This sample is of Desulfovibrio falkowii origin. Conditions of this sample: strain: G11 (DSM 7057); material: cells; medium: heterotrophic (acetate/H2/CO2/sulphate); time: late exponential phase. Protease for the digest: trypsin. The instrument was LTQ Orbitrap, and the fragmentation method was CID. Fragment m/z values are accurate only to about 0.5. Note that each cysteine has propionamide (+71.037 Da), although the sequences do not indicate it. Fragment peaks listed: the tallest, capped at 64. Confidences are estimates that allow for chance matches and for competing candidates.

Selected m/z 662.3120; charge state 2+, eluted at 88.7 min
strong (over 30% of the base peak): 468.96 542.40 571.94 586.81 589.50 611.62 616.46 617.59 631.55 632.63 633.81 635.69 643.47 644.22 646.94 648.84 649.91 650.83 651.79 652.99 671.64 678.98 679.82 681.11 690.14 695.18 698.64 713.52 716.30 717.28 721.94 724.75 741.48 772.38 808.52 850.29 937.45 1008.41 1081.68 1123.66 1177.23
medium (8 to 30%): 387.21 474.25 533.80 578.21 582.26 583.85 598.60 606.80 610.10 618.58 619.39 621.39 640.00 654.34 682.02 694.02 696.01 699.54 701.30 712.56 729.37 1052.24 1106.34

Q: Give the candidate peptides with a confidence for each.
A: AEDYQGWDLVK (confidence 0.98)

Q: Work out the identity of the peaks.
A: y_4 = 474.25; parent-H2O²⁺ = 652.99; y_6 = 717.28; b_7 = 850.29; y_8 = 1008.41; y_9 = 1123.66

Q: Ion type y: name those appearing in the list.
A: y4, y6, y8 and y9.

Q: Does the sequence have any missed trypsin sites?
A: No.

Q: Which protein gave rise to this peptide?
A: Iron-containing alcohol dehydrogenase family protein (Defa_29490, A0ABQ0ECU2), residues 119 to 129.

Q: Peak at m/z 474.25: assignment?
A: Ion y_4 is the peak at m/z 474.25: the last 4 residues (DLVK), charge 1+.